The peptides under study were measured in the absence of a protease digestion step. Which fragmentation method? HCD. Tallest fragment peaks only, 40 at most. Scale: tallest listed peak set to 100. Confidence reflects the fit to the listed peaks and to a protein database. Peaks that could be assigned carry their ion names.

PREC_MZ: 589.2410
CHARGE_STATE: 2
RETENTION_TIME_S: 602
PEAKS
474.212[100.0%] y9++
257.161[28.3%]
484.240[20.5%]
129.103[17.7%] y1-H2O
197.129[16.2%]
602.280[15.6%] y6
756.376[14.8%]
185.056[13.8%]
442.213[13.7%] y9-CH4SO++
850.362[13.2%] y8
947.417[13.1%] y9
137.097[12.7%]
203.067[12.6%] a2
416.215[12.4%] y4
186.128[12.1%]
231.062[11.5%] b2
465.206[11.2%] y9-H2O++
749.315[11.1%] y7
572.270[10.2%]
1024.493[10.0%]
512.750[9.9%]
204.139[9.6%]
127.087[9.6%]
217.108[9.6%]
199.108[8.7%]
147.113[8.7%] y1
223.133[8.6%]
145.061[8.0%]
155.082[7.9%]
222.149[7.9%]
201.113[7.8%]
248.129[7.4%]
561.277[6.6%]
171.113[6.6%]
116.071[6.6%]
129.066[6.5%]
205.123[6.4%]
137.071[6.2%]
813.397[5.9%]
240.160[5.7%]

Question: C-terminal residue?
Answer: K (lysine).

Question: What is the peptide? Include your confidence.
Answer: DDPTM[Oxidation]GEGPDK, probability 0.99

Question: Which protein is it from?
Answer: Syntaxin-binding protein 1 (Stxbp1, O08599), residues 215 to 225.

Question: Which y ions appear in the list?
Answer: y1, y4, y6, y7, y8 and y9.